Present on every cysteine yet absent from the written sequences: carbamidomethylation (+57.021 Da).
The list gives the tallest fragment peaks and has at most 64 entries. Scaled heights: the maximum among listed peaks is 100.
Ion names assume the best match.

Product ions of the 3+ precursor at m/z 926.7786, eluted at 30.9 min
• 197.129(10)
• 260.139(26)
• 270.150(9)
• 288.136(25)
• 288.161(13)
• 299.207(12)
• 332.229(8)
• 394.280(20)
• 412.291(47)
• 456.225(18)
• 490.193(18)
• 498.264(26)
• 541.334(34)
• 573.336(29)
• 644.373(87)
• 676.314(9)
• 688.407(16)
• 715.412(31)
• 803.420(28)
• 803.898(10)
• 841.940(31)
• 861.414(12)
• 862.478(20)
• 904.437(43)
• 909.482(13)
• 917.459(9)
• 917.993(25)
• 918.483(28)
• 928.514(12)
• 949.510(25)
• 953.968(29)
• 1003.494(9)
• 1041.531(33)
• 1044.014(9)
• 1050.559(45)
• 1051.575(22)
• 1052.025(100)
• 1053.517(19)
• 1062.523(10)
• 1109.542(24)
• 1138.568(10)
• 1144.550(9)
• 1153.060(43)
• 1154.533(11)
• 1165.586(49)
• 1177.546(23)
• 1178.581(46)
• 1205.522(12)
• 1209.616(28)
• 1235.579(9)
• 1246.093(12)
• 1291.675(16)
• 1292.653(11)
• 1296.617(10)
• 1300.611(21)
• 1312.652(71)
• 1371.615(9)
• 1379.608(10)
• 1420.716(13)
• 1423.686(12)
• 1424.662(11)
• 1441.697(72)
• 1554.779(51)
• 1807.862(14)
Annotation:
456.23	b4-H2O
490.19	TWSD internal
573.34	y5
644.37	y6
715.41	y7
904.44	y17++
909.48	y9-NH3
953.97	y18++
1003.49	y19++
1041.53	y10
1052.03	y20++
1109.54	y21++
1144.55	y22-NH3++
1153.06	y22++
1178.58	y11
1246.09	y23++
1291.68	y12
1296.62	y24++
1420.72	y13
1807.86	y17
Assignment: SVTWSDPVVSDNAELHDPNAAPTVTR
Match confidence: confident
Other contenders: none close
PTMs: none | Elemental formula: C119H184N34O43 | Calculated monoisotopic mass: 2777.3257 Da | Error: -4.2 ppm | Explained intensity: 38% | From protein: Sushi, von Willebrand factor type A, EGF and pentraxin domain-containing protein 1 (pdam_00014858, A0A3M6THX7) | Protein positions: 512-537 | Neutral mass: 2777.314 Da
Probable co-eluting peptide: GLKLEFDTSFAPNTGKK (2+), giving b3 299.21, y3 332.23, b4 412.29, b5 541.33, b6 688.41, y8 862.48, y9 949.51, y10 1050.56, y11 1165.59, b11 1209.62, y12 1312.65, y13 1441.70, y14 1554.78

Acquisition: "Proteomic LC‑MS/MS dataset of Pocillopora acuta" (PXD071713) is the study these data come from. The sample analysed here came from Pocillopora acuta. Recorded for this sample: material: whole larvae (pool of 10); time: stage 4 settler. The protein sample was treated with trypsin for digestion. MS instrument: Q Exactive HF | fragmentation: HCD.